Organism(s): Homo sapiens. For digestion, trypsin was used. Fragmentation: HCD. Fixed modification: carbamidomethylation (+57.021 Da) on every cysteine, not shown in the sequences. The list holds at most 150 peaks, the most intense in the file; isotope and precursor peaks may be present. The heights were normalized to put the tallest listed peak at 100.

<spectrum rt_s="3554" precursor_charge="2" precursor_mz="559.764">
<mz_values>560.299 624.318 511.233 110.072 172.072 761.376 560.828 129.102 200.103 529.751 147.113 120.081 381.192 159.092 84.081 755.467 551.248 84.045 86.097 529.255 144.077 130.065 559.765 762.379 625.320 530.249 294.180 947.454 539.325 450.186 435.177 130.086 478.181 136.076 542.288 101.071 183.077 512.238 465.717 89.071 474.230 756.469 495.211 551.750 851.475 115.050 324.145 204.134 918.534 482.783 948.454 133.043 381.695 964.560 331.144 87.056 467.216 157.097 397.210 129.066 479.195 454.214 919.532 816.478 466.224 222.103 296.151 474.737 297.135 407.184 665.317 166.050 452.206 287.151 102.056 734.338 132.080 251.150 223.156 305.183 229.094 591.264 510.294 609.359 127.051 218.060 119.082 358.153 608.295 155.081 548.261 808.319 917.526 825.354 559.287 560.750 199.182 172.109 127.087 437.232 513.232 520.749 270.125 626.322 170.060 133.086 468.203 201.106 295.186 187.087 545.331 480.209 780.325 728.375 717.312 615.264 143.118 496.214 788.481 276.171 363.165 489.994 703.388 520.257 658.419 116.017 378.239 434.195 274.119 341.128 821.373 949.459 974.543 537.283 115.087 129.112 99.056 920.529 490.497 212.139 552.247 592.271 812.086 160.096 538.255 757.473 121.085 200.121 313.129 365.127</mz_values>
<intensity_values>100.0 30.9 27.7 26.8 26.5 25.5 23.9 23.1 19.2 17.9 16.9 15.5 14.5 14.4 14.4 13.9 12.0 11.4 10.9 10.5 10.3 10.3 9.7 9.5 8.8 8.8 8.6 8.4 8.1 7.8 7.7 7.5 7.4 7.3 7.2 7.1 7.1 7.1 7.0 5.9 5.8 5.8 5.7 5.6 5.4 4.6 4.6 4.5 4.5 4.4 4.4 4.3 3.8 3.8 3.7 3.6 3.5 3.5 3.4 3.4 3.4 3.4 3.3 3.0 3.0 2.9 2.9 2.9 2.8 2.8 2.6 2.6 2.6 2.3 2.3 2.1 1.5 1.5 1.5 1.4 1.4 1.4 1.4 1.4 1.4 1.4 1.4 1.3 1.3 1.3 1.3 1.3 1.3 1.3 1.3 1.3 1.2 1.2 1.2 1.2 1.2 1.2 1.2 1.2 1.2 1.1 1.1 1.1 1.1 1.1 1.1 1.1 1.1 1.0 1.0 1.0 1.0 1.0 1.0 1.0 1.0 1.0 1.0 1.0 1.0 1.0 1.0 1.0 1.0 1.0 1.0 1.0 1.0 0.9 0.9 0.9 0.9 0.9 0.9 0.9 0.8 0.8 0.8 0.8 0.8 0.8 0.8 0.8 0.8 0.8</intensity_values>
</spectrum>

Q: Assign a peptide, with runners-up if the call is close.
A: [Carbamyl]-QWHLGCFK
Certainty: confident
Other possibilities: none

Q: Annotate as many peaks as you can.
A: Q-NH3 immonium 84.05 | K-NH3 immonium 84.08 | L/I immonium 86.10 | Q immonium 101.07 | H immonium 110.07 | F immonium 120.08 | F immonium iso1 121.09 | y1-H2O 129.10 | y1-NH3 130.09 | C(cam) immonium 133.04 | a1 144.08 | y1 147.11 | W immonium 159.09 | W immonium iso1 160.10 | b1 172.07 | int(GC) 218.06 | int(HL-CO) 223.16 | int(HL) 251.15 | y2-H2O 276.17 | y2 294.18 | y2 iso1 295.19 | int(WH-CO) 296.15 | int(WH) 324.15 | int(LGC) 331.14 | b2-NH3 341.13 | b2 358.15 | int(GCF) 365.13 | y6²⁺ 381.19 | y6²⁺ iso1 381.70 | int(WHL) 437.23 | y3 454.21 | y7-NH3²⁺ 465.72 | a3 467.22 | int(HLGC) 468.20 | y7²⁺ 474.23 | b3-NH3 478.18 | b3 495.21 | b3 iso1 496.21 | y4 511.23 | y4 iso1 512.24 | precursor-NH3²⁺ 551.25 | precursor-NH3²⁺ iso1 551.75 | precursor-NH3²⁺ iso2 552.25 | precursor²⁺ 559.77 | b4-NH3 591.26 | b4-NH3 iso1 592.27 | b4 608.30 | y5 624.32 | y5 iso1 625.32 | y5 iso2 626.32 | b5 665.32 | y6 761.38 | y6 iso1 762.38 | b6-NH3 808.32 | b6 825.35 | y7 947.45 | y7 iso1 948.45 | y7 iso2 949.46

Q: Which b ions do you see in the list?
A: b1, b2, b3, b4, b5 and b6.